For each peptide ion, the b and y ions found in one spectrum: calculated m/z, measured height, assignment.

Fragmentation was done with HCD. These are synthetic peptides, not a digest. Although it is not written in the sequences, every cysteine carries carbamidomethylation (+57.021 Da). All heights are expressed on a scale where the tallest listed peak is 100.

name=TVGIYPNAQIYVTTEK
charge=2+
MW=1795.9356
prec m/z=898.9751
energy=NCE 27
201.12: 16 (b2)
258.14: 41 (b3)
371.23: 20 (b4)
377.20: 4 (y3)
478.25: 10 (y4)
534.29: 8 (b5)
577.32: 3 (y5)
632.33: 33 (y11 2+)
713.86: 28 (y12 2+)
740.38: 9 (y6)
853.47: 4 (y7)
981.53: 5 (y8)
1052.56: 6 (y9)
1166.61: 6 (y10)
1263.66: 100 (y11)
1426.72: 35 (y12)
1596.83: 6 (y14)
END

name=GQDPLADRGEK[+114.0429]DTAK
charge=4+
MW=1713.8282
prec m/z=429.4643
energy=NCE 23
147.11: 4 (y1)
186.09: 30 (b2)
218.15: 1 (y2)
301.11: 12 (b3)
319.20: 5 (y3)
398.17: 9 (b4)
402.20: 4 (y10 3+)
403.21: 2 (y6 2+)
434.22: 5 (y4)
439.90: 4 (y11 3+)
472.25: 85 (y12 3+)
509.77: 4 (y8 2+)
510.59: 79 (y13 3+)
511.25: 24 (b5)
567.28: 24 (y9 2+)
602.80: 100 (y10 2+)
659.34: 42 (y11 2+)
676.36: 1 (y5)
707.87: 4 (y12 2+)
829.41: 3 (y14 2+)
END

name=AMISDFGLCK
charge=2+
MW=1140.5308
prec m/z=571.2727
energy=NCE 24
147.11: 3 (y1)
203.08: 58 (b2)
307.14: 9 (y2)
316.17: 11 (b3)
403.20: 4 (b4)
420.23: 2 (y3)
470.23: 31 (y8 2+)
477.25: 10 (y4)
518.23: 2 (b5)
535.75: 6 (y9 2+)
624.32: 16 (y5)
739.34: 19 (y6)
826.38: 100 (y7)
939.46: 81 (y8)
1070.50: 2 (y9)
END

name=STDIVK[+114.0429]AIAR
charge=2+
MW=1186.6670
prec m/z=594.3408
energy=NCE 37
175.12: 16 (y1)
189.09: 13 (b2)
246.16: 17 (y2)
304.11: 49 (b3)
336.71: 3 (y5 2+)
359.24: 12 (y3)
386.25: 7 (y6 2+)
415.22: 1 (b7 2+)
417.20: 10 (b4)
430.28: 43 (y4)
442.79: 2 (y7 2+)
516.27: 1 (b5)
672.42: 81 (y5)
771.48: 100 (y6)
884.57: 31 (y7)
999.59: 49 (y8)
1100.64: 1 (y9)
END

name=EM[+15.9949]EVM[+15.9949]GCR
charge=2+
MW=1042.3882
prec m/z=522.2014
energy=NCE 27
175.12: 16 (y1)
270.11: 2 (y4 2+)
277.09: 11 (b2)
319.64: 8 (y5 2+)
335.15: 7 (y2)
384.16: 3 (y6 2+)
392.17: 80 (y3)
406.13: 4 (b3)
457.68: 6 (y7 2+)
539.21: 100 (y4)
638.27: 35 (y5)
767.32: 62 (y6)
END

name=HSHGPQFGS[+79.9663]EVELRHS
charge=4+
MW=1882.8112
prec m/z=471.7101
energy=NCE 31
106.05: 11 (y1)
181.58: 18 (b3 2+)
210.09: 7 (b4 2+)
225.10: 19 (b2)
243.11: 9 (y2)
256.65: 17 (y4 2+)
258.62: 8 (b5 2+)
321.17: 10 (y5 2+)
322.65: 54 (b6 2+)
362.16: 8 (b3)
370.71: 15 (y6 2+)
396.18: 12 (b7 2+)
399.21: 22 (y3)
419.18: 27 (b4)
424.69: 15 (b8 2+)
512.29: 64 (y4)
641.34: 100 (y5)
644.29: 22 (b6)
740.40: 17 (y6)
791.36: 4 (b7)
END

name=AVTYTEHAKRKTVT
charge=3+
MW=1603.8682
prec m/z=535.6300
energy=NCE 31
120.07: 4 (y1)
171.11: 15 (b2)
272.16: 2 (b3)
470.79: 3 (y8 2+)
535.31: 4 (y9 2+)
536.27: 31 (b5)
585.83: 17 (y10 2+)
667.36: 24 (y11 2+)
717.89: 100 (y12 2+)
767.42: 3 (y13 2+)
803.51: 2 (y7)
END

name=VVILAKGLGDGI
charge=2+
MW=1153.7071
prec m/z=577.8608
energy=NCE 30
132.10: 13 (y1)
189.12: 15 (y2)
199.14: 100 (b2)
312.23: 34 (b3)
425.31: 5 (b4)
478.79: 3 (y10 2+)
496.35: 4 (b5)
531.28: 9 (y6)
659.37: 27 (y7)
730.41: 75 (y8)
794.55: 4 (b8)
843.49: 79 (y9)
956.58: 97 (y10)
966.60: 4 (b10)
1055.65: 4 (y11)
END

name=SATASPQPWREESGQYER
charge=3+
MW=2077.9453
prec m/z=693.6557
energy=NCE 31
159.08: 14 (b2)
175.12: 7 (y1)
260.12: 13 (b3)
331.16: 2 (b4)
418.19: 3 (b5)
467.22: 2 (y3)
577.27: 3 (y9 2+)
652.30: 3 (y5)
670.30: 2 (y10 2+)
718.83: 38 (y11 2+)
739.34: 6 (y6)
740.36: 2 (b8)
782.86: 6 (y12 2+)
831.39: 100 (y13 2+)
874.90: 62 (y14 2+)
910.42: 35 (y15 2+)
952.92: 2 (b17 2+)
960.95: 31 (y16 2+)
997.42: 2 (y8)
END